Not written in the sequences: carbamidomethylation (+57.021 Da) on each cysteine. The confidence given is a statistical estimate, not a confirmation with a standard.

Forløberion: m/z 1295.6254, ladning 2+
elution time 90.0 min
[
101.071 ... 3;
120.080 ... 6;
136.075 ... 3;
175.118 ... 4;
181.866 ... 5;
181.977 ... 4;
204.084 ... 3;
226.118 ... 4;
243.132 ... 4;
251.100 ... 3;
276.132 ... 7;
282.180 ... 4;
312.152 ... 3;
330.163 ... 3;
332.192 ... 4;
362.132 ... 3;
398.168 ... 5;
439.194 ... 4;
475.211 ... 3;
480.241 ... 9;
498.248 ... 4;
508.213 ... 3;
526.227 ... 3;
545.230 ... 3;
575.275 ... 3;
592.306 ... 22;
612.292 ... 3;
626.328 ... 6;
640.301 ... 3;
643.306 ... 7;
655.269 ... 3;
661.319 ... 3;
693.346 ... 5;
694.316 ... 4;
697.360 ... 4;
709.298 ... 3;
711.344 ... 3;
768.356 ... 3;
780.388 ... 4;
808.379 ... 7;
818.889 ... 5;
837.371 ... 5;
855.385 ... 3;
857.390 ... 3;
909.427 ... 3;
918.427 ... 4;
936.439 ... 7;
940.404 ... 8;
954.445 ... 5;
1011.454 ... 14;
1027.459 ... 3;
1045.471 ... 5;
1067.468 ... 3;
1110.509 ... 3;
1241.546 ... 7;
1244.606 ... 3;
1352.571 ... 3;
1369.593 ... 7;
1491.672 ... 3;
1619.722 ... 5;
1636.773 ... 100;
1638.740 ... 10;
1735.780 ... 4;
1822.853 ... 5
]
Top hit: LESYFQSVPGLQMVACSTPYNAK - 99%
Modified residues: only the fixed ones
Elemental formula: C115H176N28O36S2
Calculated monoisotopic mass: 2589.2243 Da
Error: +4.6 ppm
Backbone bonds with an ion: 15 of 22
Organism: Marchantia polymorpha
Measured neutral mass: 2589.236 Da
Order taken from the database: L1-E2, Y4-F5, P9-L11, P19-Y20, N21-K23
Peaks accounted for:
[
101.071 ... 3 "imm Q";
120.080 ... 6 "imm F";
136.075 ... 3 "imm Y";
175.118 ... 4 "?";
181.866 ... 5 "?";
181.977 ... 4 "?";
204.084 ... 3 "?";
226.118 ... 4 "?";
243.132 ... 4 "b2";
251.100 ... 3 "internal SY";
276.132 ... 7 "internal FQ";
282.180 ... 4 "?";
312.152 ... 3 "b3-H2O";
330.163 ... 3 "b3";
332.192 ... 4 "y3";
362.132 ... 3 "?";
398.168 ... 5 "internal SYF";
439.194 ... 4 "internal YFQ";
475.211 ... 3 "b4-H2O";
480.241 ... 9 "?";
498.248 ... 4 "?";
508.213 ... 3 "?";
526.227 ... 3 "internal SYFQ";
545.230 ... 3 "?";
575.275 ... 3 "y5-NH3";
592.306 ... 22 "y5";
612.292 ... 3 "y11-H2O 2+";
626.328 ... 6 "internal PGLQMV";
640.301 ... 3 "b5";
643.306 ... 7 "?";
655.269 ... 3 "?";
661.319 ... 3 "?";
693.346 ... 5 "y6";
694.316 ... 4 "?";
697.360 ... 4 "?";
709.298 ... 3 "?";
711.344 ... 3 "?";
768.356 ... 3 "b6";
780.388 ... 4 "y7";
808.379 ... 7 "?";
818.889 ... 5 "y15 2+";
837.371 ... 5 "b7-H2O";
855.385 ... 3 "b7";
857.390 ... 3 "?";
909.427 ... 3 "?";
918.427 ... 4 "?";
936.439 ... 7 "b8-H2O";
940.404 ... 8 "y8";
954.445 ... 5 "b8";
1011.454 ... 14 "y9";
1027.459 ... 3 "?";
1045.471 ... 5 "?";
1067.468 ... 3 "?";
1110.509 ... 3 "y10";
1241.546 ... 7 "y11";
1244.606 ... 3 "?";
1352.571 ... 3 "y12-NH3";
1369.593 ... 7 "y12";
1491.672 ... 3 "?";
1619.722 ... 5 "y15-NH3";
1636.773 ... 100 "y15";
1638.740 ... 10 "?";
1735.780 ... 4 "?";
1822.853 ... 5 "y17"
]

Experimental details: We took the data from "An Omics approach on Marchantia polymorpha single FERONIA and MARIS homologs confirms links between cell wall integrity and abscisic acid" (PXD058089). Biological source: Marchantia polymorpha. Recorded for this sample: run type: fraction series; material: thallus with rhizoids; pooled conditions: Tak-1, Tak-2, Mpfer-1, Mpmri-1; extract: strong cation exchange fractionation; fraction: SCX fraction 5. For digestion, trypsin was used. Setup: Q Exactive Plus, HCD.